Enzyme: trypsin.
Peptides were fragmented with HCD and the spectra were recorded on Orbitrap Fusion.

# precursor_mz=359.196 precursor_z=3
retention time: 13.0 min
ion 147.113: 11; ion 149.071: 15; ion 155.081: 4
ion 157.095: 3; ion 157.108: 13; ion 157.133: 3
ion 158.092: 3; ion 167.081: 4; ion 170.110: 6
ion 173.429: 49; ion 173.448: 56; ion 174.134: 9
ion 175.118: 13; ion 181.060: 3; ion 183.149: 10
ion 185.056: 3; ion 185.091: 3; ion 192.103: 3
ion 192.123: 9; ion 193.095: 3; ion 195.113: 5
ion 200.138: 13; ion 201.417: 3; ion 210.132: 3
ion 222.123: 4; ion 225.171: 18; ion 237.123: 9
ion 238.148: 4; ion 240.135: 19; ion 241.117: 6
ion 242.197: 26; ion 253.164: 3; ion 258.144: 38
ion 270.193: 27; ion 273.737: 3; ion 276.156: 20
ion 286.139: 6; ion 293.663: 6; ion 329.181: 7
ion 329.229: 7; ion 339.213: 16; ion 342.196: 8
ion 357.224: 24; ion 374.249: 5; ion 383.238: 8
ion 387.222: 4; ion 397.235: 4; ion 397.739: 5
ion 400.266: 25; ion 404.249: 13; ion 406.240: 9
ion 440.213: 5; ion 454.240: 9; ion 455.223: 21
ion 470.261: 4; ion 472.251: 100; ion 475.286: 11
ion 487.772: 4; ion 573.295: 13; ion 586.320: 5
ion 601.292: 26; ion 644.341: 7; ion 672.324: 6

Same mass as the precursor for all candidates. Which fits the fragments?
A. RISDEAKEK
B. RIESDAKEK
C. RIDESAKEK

(A)

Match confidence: almost certain
Ions assigned:
ion	m/z
y1 +K	147.113
y2 +E	276.156
y3 +K	404.249
y4 +A	475.286
y4++	238.148
b2 +RI	270.193
b3 +S	357.224
b4 +D	472.251
b5 +E	601.292
b6 +A	672.324
y2-H2O	258.144
y3-NH3	387.222
y5-H2O	586.320
y5-H2O++	293.663
b2-NH3	253.164
b3-H2O	339.213
b3-H2O++	170.110
b4-H2O	454.240
b4-NH3	455.223
a2	242.197
a3	329.229
a5	573.295
AK internal	200.138
EAK internal	329.181